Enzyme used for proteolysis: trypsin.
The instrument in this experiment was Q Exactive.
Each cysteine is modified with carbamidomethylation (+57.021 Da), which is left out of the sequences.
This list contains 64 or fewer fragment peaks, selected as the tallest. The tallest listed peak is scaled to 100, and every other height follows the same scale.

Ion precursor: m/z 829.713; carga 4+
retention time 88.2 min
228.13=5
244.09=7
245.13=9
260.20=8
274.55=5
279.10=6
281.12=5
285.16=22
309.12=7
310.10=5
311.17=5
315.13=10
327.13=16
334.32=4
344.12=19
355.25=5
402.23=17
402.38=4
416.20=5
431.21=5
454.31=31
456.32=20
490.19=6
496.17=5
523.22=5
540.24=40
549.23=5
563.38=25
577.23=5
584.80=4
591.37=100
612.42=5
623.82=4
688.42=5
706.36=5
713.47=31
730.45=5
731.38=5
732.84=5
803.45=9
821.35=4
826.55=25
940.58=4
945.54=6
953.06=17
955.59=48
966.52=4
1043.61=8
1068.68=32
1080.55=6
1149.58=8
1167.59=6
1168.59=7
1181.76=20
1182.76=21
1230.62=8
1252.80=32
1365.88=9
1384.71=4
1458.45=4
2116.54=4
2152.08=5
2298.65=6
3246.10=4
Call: RVVVHPDYNSPFPVNNDIALIELTRPVIK (0.99)
PTMs: none
Elemental formula: C152H243N41O42
Backbone bonds with an ion: 19 of 28
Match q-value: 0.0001
Measured neutral mass: 3314.823 Da
Residues the ladder does not order: R1-V3, P11-F12, P13-D17, P26-V27, I28-K29
Explained peaks:
m/z 245.13: int PF
m/z 260.20: y2
m/z 279.10: int DY
m/z 311.17: int PVN
m/z 344.12: int NND
m/z 355.25: b3
m/z 402.23: b7++
m/z 454.31: b4
m/z 456.32: y4
m/z 490.19: int PDYN
m/z 540.24: int PVNND
m/z 563.38: a5
m/z 577.23: int PDYNS
m/z 591.37: b5
m/z 612.42: y5
m/z 623.82: b11-H2O++
m/z 688.42: b6
m/z 706.36: b12++
m/z 713.47: y6
m/z 803.45: b7
m/z 826.55: y7
m/z 953.06: y17++
m/z 955.59: y8
m/z 966.52: b8
m/z 1068.68: y9
m/z 1080.55: b9
m/z 1149.58: b10-H2O
m/z 1167.59: b10
m/z 1168.59: b10 13C
m/z 1181.76: y10
m/z 1182.76: y10 13C
m/z 1252.80: y11
m/z 1365.88: y12